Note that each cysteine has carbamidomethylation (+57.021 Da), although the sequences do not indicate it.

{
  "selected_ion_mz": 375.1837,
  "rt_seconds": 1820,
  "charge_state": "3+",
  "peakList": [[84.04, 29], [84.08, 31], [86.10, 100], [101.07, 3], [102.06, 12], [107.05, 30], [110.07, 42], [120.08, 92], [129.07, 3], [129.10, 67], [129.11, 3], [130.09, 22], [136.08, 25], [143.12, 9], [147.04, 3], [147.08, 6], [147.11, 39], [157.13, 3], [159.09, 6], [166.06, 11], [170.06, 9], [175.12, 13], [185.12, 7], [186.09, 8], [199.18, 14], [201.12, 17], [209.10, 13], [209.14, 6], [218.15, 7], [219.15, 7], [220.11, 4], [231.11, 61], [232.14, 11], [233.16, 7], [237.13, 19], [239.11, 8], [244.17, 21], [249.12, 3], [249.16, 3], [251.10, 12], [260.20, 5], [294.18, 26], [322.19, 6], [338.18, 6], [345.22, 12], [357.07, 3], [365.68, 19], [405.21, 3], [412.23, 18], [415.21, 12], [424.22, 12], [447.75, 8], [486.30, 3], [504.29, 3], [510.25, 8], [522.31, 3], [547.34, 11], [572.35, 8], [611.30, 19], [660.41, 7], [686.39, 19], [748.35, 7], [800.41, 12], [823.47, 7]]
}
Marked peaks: 84.04 Imm-E-18, 84.08 Imm-K-17, 102.06 a1, 110.07 Imm-H, 120.08 Imm-F, 129.10 y1-18, 130.09 y1-17, 147.11 y1, 249.12 a2, 294.18 y2, 338.18 internal-VHT, 365.68 y6-18^2, 405.21 y3-18, 415.21 y7-18^2, 424.22 y7^2, 510.25 y4, 611.30 y5, 748.35 y6
Rank 1: EFVHTSEFK, 0.90
Chemical formula: C52H74N12O16 | Matched intensity: 44% | Species: Nasonia vitripennis | Observed mass: 1122.529 Da | Residues the ladder does not order: E1-F2, S6-E7

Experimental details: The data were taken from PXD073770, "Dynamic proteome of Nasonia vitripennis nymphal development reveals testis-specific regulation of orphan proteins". The sample was obtained from Nasonia vitripennis. Digestion was done with trypsin. Analysis was carried out on Q Exactive HF.